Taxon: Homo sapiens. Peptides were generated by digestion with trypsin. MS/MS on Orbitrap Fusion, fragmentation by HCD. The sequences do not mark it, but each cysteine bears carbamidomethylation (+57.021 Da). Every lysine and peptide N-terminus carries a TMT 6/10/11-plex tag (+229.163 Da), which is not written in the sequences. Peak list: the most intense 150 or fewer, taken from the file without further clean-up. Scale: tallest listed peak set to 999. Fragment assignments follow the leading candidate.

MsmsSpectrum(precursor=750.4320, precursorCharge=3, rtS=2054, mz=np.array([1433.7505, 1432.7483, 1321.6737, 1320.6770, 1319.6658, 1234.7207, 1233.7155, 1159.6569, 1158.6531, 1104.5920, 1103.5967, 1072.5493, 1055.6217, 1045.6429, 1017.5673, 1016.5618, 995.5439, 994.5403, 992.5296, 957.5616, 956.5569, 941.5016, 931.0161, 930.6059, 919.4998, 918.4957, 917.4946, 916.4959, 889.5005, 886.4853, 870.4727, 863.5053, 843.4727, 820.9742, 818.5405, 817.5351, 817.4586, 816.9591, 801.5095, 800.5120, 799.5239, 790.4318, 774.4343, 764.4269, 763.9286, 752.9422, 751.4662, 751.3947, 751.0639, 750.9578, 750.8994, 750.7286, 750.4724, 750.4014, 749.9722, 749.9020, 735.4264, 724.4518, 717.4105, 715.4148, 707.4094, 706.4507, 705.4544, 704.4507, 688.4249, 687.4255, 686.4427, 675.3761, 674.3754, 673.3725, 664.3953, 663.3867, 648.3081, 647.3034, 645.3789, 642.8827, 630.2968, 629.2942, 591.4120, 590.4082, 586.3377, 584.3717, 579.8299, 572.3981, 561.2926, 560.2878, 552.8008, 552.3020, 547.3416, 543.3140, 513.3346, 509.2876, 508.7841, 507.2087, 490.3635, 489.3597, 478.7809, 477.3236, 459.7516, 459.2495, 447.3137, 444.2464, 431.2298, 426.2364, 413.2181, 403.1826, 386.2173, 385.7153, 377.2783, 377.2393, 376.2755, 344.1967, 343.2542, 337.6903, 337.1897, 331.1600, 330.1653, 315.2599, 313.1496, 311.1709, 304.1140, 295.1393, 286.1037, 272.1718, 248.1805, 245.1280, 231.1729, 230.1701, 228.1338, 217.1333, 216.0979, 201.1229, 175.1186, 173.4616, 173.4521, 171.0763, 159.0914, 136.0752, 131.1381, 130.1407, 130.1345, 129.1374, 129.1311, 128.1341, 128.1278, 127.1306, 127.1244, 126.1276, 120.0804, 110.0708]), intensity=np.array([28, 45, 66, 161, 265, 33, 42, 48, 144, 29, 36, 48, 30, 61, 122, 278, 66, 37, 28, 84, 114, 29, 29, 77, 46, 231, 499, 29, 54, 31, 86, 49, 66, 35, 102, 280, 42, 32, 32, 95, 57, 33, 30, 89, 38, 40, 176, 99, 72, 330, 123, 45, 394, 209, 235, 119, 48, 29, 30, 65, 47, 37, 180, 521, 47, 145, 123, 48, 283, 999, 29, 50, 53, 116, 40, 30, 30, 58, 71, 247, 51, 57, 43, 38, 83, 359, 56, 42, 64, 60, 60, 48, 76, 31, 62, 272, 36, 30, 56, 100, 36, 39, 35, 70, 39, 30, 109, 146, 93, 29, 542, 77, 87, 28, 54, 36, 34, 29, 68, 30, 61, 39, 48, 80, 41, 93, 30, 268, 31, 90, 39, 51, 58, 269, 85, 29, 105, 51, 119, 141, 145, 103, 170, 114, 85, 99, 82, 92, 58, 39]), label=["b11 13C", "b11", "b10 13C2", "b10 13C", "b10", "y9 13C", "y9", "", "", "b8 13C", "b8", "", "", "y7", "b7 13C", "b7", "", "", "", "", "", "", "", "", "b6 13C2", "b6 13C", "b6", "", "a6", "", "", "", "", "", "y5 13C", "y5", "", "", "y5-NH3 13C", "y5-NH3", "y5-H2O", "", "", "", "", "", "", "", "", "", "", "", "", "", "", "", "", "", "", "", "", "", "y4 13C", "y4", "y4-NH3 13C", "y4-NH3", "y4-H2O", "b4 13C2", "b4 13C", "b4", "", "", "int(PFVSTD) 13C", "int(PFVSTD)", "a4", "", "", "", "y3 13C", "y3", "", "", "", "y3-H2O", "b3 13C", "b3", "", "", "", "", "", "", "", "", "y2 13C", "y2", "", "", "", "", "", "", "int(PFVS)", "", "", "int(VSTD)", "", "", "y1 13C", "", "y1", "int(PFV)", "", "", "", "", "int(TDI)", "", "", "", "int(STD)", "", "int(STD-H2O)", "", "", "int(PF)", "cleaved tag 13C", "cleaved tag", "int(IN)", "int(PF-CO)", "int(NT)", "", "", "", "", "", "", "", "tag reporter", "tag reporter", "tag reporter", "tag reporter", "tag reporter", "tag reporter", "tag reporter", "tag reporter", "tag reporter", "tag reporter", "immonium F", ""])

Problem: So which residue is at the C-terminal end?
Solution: Lysine, K.

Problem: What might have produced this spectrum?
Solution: SQDIPFVSTDIINTLK
Probability: 99%

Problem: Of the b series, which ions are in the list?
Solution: b3, b4, b6, b7, b8, b10 and b11.

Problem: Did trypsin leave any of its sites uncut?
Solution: Missed sites: 0.